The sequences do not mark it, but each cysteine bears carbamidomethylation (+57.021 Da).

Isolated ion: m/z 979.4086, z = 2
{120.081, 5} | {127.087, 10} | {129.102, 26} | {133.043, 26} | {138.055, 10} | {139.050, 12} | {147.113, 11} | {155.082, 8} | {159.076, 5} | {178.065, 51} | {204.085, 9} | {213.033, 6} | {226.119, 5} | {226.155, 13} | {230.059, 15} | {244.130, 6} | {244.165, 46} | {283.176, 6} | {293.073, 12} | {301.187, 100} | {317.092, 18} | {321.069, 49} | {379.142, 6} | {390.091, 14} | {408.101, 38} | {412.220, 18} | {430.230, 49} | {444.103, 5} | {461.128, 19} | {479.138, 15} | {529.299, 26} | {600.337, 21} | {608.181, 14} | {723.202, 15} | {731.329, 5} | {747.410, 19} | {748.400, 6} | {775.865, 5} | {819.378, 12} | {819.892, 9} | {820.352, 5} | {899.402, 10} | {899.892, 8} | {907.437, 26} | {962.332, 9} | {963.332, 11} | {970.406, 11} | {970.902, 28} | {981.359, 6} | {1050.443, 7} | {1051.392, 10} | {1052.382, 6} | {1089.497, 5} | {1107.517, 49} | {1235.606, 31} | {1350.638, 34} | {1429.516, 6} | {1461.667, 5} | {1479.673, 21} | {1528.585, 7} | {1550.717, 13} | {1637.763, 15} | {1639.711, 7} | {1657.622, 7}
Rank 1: CCSAEDKEACFAVEGPK, probability 99%
PTMs: only the fixed ones | Calculated mass: 1956.8016 Da | Share of listed intensity explained: 82% | Protein match: Albumin (ALB, P49065) | Measured neutral mass: 1956.803 Da | Residues the ladder does not order: E8-A9
Fragment annotation: 120.081 [imm(F)], 127.087 [GP-CO internal], 129.102 [y1-H2O], 133.043 [a1], 147.113 [y1], 155.082 [GP internal], 159.076 [SA internal], 226.155 [y2-H2O], 244.130 [DK internal], 244.165 [y2], 283.176 [y3-H2O], 293.073 [a2], 301.187 [y3], 321.069 [b2], 379.142 [ACF internal], 390.091 [b3-H2O], 408.101 [b3], 412.220 [y4-H2O], 430.230 [y4], 461.128 [b4-H2O], 479.138 [b4], 529.299 [y5], 600.337 [y6], 608.181 [b5], 723.202 [b6], 747.410 [y7], 775.865 [y14++], 819.378 [y15++], 899.402 [y16++], 907.437 [y8], 962.332 [b8-H2O], 963.332 [b8-H2O M+1], 970.406 [prec-H2O++], 970.902 [prec-NH3++], 1051.392 [b9], 1089.497 [y10-H2O], 1107.517 [y10], 1235.606 [y11], 1350.638 [y12], 1429.516 [b12], 1461.667 [y13-H2O], 1479.673 [y13], 1528.585 [b13], 1550.717 [y14], 1637.763 [y15], 1657.622 [b14]

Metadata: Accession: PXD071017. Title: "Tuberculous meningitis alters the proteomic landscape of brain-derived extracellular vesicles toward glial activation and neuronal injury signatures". The sample under study is from Oryctolagus cuniculus. Sample details: material: brain-derived extracellular vesicles. The protein sample was treated with trypsin for digestion. Spectra were acquired on Orbitrap Exploris 240.